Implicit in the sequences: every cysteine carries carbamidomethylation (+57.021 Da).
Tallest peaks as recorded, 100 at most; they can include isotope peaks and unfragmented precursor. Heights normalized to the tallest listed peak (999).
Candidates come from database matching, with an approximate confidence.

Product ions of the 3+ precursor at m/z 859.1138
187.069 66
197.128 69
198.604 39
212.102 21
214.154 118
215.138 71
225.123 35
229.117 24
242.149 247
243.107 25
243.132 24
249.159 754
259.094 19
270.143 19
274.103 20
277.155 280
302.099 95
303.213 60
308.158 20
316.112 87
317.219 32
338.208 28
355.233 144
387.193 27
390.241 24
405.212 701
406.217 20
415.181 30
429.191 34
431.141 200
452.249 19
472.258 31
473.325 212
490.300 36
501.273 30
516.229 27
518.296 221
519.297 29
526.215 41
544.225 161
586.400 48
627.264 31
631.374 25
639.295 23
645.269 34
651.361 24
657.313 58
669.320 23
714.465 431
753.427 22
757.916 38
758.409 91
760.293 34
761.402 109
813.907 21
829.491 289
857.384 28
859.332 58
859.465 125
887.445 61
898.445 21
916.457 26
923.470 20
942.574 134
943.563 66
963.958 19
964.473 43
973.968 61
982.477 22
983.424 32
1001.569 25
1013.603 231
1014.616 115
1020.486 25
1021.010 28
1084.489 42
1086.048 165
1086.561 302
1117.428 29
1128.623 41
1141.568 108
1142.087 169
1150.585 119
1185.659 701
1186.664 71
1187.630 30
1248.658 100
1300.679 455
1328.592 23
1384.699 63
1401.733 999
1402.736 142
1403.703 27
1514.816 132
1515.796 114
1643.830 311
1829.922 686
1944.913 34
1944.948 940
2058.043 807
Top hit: YLQLIDGEEITDGDALDQLGLKR
Certainty: very high
Modifications: none
Molecular formula: C112H183N29O40
Share of listed intensity explained: 81%
Observed mass: 2574.320 Da
Peak annotations: 187.069 [internal-GE], 197.128 [internal-IT-H2O], 214.154 [internal-LQ-CO], 215.138 [internal-IT], 225.123 [internal-EI-H2O], 229.117 [internal-ID], 242.149 [internal-LQ], 243.132 [internal-EI], 249.159 [a2+], 259.094 [internal-EE], 274.103 [internal-TDG], 277.155 [b2+], 302.099 [internal-DGE], 303.213 [y2+], 316.112 [internal-GEE], 355.233 [internal-LQL], 405.212 [b3+], 406.217 [b3+ iso1], 415.181 [internal-IDGE], 431.141 [internal-DGEE], 473.325 [y4+], 490.300 [a4+], 501.273 [b4-NH3+], 518.296 [b4+], 519.297 [b4+ iso1], 586.400 [y5+], 631.374 [b5+], 714.465 [y6+], 757.916 [y14++], 813.907 [y15-NH3++], 829.491 [y7+], 942.574 [y8+], 963.958 [y18-H2O++], 964.473 [y18-NH3++], 1013.603 [y9+], 1014.616 [y9+ iso1], 1021.010 [y19-NH3++], 1086.048 [y20++], 1128.623 [y10+], 1141.568 [y21-NH3++], 1185.659 [y11+], 1186.664 [y11+ iso1], 1300.679 [y12+], 1384.699 [y13-NH3+], 1401.733 [y13+], 1402.736 [y13+ iso1], 1514.816 [y14+], 1643.830 [y15+], 1829.922 [y17+], 1944.948 [y18+], 2058.043 [y19+]

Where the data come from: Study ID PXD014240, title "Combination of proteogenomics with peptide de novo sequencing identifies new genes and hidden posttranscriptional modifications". The sample material stems from Sordaria macrospora. Recorded for this sample: strain: R19027 (wild type); genotype: wild type; genome: PRJNA391581; material: mycelium; time: 7 days; medium: BMM liquid medium; method: trypsin digestion, pH 8. Proteolysis: trypsin.